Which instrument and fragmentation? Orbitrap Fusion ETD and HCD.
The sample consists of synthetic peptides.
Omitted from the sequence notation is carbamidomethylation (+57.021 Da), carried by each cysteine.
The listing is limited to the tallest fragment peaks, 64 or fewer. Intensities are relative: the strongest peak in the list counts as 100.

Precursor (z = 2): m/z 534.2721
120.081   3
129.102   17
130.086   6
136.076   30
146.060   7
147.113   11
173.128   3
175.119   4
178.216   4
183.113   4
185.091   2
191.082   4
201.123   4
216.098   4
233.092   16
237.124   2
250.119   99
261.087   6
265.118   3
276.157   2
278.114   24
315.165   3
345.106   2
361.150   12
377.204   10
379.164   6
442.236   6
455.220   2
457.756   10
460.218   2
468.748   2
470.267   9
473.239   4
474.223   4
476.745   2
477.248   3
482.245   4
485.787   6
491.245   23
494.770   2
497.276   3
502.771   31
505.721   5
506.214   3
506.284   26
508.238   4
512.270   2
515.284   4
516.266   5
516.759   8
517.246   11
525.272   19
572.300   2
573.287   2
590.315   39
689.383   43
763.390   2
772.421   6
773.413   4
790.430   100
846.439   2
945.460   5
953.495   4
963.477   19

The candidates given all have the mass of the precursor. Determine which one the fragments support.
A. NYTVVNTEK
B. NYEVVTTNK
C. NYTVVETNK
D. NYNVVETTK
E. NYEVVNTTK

A
Matched b and y ions: 11 for A, 6 for B, 9 for C, 6 for D and 6 for E.

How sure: 99%
Annotated peaks: 129.102 is y1-H2O, 130.086 is y1-NH3, 136.076 is Y immonium, 147.113 is y1, 173.128 is TV-CO internal, 183.113 is TV-H2O internal, 201.123 is TV internal, 216.098 is NT internal, 237.124 is y4-H2O²⁺, 250.119 is a2, 261.087 is b2-NH3, 265.118 is YT internal, 276.157 is y2, 278.114 is b2, 315.165 is VNT internal, 361.150 is b3-H2O, 377.204 is y3, 379.164 is b3, 460.218 is b4-H2O, 473.239 is y4-H2O, 474.223 is y4-NH3, 477.248 is y8²⁺, 491.245 is y4, 525.272 is parent-H2O²⁺, 572.300 is y5-H2O, 573.287 is y5-NH3, 590.315 is y5, 689.383 is y6, 772.421 is y7-H2O, 773.413 is y7-H2O 13C, 790.430 is y7, 953.495 is y8